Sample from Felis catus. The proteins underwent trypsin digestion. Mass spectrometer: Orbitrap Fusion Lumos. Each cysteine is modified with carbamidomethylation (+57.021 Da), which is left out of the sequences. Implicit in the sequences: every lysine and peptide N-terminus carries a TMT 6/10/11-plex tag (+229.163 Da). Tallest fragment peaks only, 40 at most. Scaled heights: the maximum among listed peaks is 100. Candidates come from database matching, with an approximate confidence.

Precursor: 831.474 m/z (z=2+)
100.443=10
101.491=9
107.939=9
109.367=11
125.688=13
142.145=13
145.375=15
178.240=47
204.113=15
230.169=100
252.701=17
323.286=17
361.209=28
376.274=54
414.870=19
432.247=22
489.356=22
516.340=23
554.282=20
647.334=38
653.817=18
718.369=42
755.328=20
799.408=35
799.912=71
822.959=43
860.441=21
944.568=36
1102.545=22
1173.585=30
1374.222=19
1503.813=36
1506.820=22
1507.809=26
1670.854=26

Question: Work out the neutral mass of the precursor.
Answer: Neutral mass: 1660.933 Da; formula: (m/z − 1.00728) × 2.

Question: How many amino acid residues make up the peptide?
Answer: Residue count: 12.

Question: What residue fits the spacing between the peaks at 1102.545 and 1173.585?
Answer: Between the peaks lies a gap of 71.040, matching alanine (A), for which the residue mass is 71.037.

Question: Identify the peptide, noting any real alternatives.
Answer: MATNAAAQNAIK
Reliability: 99%

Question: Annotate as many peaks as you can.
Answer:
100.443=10 [unassigned]
101.491=9 [unassigned]
107.939=9 [unassigned]
109.367=11 [unassigned]
125.688=13 [unassigned]
142.145=13 [unassigned]
145.375=15 [unassigned]
178.240=47 [unassigned]
204.113=15 [unassigned]
230.169=100 [cleaved tag]
252.701=17 [unassigned]
323.286=17 [unassigned]
361.209=28 [b1]
376.274=54 [y1]
414.870=19 [unassigned]
432.247=22 [b2]
489.356=22 [y2]
516.340=23 [unassigned]
554.282=20 [unassigned]
647.334=38 [b4]
653.817=18 [unassigned]
718.369=42 [b5]
755.328=20 [unassigned]
799.408=35 [unassigned]
799.912=71 [unassigned]
822.959=43 [parent-NH3 2+]
860.441=21 [b7]
944.568=36 [y7]
1102.545=22 [b9]
1173.585=30 [b10]
1374.222=19 [unassigned]
1503.813=36 [unassigned]
1506.820=22 [unassigned]
1507.809=26 [unassigned]
1670.854=26 [unassigned]

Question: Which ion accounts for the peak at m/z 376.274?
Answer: That's y1 at m/z 376.274, in other words the last residue (K), charge 1+.

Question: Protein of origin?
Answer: Talin 1 (TLN1, A0ABI7X3Y4), residues 916 to 927.